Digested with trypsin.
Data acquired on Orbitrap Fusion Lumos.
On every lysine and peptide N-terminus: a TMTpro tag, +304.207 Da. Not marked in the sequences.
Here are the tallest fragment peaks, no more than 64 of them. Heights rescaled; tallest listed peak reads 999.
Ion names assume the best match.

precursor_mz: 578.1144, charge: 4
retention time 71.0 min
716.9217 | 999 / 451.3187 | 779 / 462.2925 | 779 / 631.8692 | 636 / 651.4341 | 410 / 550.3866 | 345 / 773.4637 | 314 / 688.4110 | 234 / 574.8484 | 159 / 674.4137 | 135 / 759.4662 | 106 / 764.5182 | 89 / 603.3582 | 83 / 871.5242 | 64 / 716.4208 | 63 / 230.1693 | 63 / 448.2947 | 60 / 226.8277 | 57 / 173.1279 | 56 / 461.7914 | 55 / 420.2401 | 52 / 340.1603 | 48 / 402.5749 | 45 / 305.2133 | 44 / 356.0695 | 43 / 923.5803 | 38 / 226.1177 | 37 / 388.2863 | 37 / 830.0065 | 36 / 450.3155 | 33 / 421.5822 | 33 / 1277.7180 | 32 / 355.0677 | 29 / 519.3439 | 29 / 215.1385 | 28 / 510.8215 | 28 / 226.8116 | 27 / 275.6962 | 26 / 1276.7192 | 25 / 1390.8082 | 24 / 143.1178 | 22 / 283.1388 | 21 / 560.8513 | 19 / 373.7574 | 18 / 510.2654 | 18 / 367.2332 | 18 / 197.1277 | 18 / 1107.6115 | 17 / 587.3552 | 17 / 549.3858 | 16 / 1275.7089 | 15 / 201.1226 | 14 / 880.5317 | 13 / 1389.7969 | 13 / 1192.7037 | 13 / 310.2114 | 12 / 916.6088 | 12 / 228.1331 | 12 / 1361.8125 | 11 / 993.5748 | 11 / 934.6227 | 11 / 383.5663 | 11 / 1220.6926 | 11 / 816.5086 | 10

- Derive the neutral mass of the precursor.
  In daltons, 2308.428, from (m/z − 1.00728) × 4.

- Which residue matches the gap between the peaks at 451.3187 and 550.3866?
  The gap is 99.0679, which matches valine (V), residue mass 99.0684.

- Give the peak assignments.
  y1 +K = 451.3187 | y2 +V = 550.3866 | y2++ = 275.6962 | y3 +T = 651.4341 | y4 +L = 764.5182 | y6 +GL = 934.6227 | b1 +D = 420.2401 | b3 +AK = 923.5803 | b3++ = 462.2925 | b4++ +P = 510.8215 | b5++ +Q = 574.8484 | b6++ +G = 603.3582 | b7++ +G = 631.8692 | b8++ +I = 688.4110 | b9++ +G = 716.9217 | b10++ +L = 773.4637 | b11++ +L = 830.0065 | b12++ +T = 880.5317 | y4-H2O++ = 373.7574 | y6-H2O = 916.6088 | b12-H2O++ = 871.5242 | int(TV-CO) = 173.1279 | int(LT-H2O) = 197.1277 | int(TV) = 201.1226 | int(LT) = 215.1385 | int(PQ) = 226.1177 | int(GGI) = 228.1331 | int(PQG) = 283.1388 | int(PQGG) = 340.1603 | int(PQGGIG) = 510.2654 | intact tag = 305.2133

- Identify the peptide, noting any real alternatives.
  DAKPQGGIGLLTVK - very high, 99%

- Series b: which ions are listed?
  b1, b3, b4, b5, b6, b7, b8, b9, b10, b11 and b12.

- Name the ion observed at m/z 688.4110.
  The m/z 688.4110 peak is b8++, meaning the first 8 residues (DAKPQGGI), charge 2+.

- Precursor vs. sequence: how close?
  Theoretical m/z = 578.1148, thus error = -0.7 ppm.